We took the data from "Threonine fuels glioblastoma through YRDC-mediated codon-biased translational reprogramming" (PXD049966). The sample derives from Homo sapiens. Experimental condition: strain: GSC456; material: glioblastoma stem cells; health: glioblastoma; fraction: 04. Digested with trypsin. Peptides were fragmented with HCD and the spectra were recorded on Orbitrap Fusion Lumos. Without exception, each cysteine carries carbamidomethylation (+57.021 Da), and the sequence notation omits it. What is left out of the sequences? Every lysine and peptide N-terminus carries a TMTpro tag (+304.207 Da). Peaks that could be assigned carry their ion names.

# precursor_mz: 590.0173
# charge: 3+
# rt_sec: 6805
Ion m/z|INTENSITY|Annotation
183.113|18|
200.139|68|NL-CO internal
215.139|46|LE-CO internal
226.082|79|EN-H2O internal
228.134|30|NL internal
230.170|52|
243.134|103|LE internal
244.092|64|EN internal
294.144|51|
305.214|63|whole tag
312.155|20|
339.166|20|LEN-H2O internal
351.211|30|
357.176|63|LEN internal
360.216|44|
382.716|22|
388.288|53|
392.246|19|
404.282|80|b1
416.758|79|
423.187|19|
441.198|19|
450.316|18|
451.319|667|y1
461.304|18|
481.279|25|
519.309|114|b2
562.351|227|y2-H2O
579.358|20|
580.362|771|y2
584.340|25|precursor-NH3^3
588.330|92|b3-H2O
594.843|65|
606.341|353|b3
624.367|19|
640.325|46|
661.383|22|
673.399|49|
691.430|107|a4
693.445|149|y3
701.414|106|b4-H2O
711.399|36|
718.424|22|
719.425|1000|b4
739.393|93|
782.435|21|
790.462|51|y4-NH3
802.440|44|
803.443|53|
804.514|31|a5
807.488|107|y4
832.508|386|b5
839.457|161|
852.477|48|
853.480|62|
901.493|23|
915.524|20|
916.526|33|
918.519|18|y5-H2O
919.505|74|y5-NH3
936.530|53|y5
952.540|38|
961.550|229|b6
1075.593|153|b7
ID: VDSLLENLEK, very high, 99%
Modifications: only the fixed ones
Chemical formula: C66[13C]14H136N14[15N]4O25
Theoretical neutral mass: 1767.0275 Da
Bonds covered: 9 of 9
Order taken from the database: none